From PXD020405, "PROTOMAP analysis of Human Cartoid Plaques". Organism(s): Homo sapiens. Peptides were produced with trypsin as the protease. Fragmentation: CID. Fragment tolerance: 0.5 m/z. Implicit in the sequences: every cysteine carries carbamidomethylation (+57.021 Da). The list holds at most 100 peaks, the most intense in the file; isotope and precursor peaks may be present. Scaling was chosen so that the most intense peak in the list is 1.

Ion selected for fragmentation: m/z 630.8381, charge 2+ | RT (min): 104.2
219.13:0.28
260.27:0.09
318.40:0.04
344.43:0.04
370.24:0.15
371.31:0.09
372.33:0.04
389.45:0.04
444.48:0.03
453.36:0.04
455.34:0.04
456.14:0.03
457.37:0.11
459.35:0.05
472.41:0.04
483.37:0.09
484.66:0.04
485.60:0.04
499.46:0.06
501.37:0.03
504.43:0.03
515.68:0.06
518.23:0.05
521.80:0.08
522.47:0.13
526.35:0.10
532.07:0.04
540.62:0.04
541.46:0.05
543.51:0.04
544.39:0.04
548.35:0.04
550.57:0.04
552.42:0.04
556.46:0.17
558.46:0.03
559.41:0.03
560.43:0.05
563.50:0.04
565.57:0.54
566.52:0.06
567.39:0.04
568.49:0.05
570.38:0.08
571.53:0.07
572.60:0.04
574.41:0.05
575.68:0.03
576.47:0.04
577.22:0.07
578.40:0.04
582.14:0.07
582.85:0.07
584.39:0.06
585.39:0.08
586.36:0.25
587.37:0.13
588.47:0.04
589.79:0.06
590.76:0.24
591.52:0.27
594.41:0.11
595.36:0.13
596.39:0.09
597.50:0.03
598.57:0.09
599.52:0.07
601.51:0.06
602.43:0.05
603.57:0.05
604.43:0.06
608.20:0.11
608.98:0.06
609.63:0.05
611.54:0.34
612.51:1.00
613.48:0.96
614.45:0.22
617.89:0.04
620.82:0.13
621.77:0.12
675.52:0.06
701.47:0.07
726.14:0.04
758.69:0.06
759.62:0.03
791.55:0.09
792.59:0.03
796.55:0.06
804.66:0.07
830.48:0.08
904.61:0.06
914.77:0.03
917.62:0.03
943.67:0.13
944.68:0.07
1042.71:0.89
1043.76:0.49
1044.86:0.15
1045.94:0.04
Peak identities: 219.13 -> y2, 318.40 -> y3, 457.37 -> b4, 560.43 -> y5, 565.57 -> b10(2+), 586.36 -> b5, 587.37 -> b5+i, 675.52 -> y6, 701.47 -> b6, 830.48 -> b7, 917.62 -> y8, 943.67 -> b8, 944.68 -> b8+i, 1042.71 -> b9, 1043.76 -> b9+i
Interpretation: SKQLEDELVSL (prob. 0.99)
Mods: none
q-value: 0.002
Observed mass: 1259.662 Da
Peptide ends: one end was not made by the enzyme
Stretches of unproven order: S1-Q3